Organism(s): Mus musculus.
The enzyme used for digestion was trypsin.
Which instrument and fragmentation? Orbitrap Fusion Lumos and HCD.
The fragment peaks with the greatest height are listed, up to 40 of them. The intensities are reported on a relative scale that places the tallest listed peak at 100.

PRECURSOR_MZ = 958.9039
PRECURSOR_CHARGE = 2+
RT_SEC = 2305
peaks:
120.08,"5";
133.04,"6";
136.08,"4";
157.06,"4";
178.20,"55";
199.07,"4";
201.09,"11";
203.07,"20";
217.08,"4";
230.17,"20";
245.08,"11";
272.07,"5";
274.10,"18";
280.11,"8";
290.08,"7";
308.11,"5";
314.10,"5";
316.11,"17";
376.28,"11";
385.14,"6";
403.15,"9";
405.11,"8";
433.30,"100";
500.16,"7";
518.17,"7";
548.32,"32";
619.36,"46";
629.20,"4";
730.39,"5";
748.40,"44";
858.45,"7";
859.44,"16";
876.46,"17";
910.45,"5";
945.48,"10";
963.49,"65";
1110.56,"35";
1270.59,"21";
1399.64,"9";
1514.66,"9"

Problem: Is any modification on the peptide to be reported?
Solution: Yes. What should be reported: carbamidomethylation on C7 and a TMT 6/10/11-plex tag on K15.

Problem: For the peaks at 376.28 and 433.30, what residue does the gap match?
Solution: The gap equals 57.02 and corresponds to glycine (G), which has a residue mass of 57.02.

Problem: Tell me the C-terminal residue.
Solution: Lysine [K].

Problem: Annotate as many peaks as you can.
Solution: {"immonium F": 120.08, "immonium C(cam)": 133.04, "internal-AE": 201.09, "b2": 203.07, "internal-ED-CO": 217.08, "cleaved tag": 230.17, "internal-ED": 245.08, "internal-EC[+57.0215]-H2O": 272.07, "b3": 274.10, "internal-C[+57.0215]F-CO": 280.11, "internal-EC[+57.0215]": 290.08, "internal-C[+57.0215]F": 308.11, "internal-DAE": 316.11, "y1": 376.28, "b4-H2O": 385.14, "b4": 403.15, "internal-DEC[+57.0215]": 405.11, "y2": 433.30, "b5-H2O": 500.16, "b5": 518.17, "y3": 548.32, "y4": 619.36, "b6-H2O": 629.20, "y5-H2O": 730.39, "y5": 748.40, "y6-H2O": 858.45, "y6-NH3": 859.44, "y6": 876.46, "y7-H2O": 945.48, "y7": 963.49, "y8": 1110.56, "y9": 1270.59, "y10": 1399.64, "y11": 1514.66}

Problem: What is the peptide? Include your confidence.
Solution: SDAEDEC[+57.0215]FSQEADGK[+229.1629]
Estimated probability: 99%
Could also be: none close

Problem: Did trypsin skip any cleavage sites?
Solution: Count: 0.

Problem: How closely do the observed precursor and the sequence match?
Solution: m/z calculated: 958.9045. Resulting error: -0.6 ppm.